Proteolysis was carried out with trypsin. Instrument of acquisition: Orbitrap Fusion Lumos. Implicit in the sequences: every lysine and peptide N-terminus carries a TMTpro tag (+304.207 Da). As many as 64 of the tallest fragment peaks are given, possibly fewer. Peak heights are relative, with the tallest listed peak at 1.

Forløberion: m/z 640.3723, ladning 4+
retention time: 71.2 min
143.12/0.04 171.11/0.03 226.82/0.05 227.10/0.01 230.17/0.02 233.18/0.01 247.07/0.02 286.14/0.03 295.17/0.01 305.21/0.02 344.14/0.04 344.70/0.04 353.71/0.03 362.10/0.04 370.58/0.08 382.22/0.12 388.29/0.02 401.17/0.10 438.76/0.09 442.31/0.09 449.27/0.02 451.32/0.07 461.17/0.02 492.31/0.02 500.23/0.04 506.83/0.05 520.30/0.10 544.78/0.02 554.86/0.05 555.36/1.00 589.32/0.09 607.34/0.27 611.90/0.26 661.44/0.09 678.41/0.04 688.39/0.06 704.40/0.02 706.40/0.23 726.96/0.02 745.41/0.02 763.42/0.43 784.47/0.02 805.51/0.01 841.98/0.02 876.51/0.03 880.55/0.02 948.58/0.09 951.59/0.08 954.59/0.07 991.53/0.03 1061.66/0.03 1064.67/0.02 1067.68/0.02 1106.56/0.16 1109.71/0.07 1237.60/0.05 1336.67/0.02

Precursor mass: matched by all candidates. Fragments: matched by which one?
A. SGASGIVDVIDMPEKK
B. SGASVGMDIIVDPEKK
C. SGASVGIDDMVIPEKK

Candidate C.

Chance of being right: 99%
Annotation: 143.12: int GI-CO; 171.11: int GI; 227.10: int PE; 247.07: int DM; 286.14: int GID; 305.21: intact tag; 344.14: int IDD; 362.10: int DDM; 370.58: y4+++; 401.17: int GIDD; 442.31: y2++; 449.27: b2+; 451.32: y1+; 461.17: int DDMV; 492.31: a3+; 506.83: y3++; 520.30: b3+; 555.36: y4++; 589.32: b4-H2O+; 607.34: b4+; 611.90: y5++; 661.44: y6++; 678.41: a5+; 688.39: b5-H2O+; 706.40: b5+; 726.96: y7++; 745.41: b6-H2O+; 763.42: b6+; 784.47: y8++; 841.98: y9++; 876.51: b7+; 991.53: b8+; 1106.56: b9+; 1109.71: y4+; 1237.60: b10+; 1336.67: b11+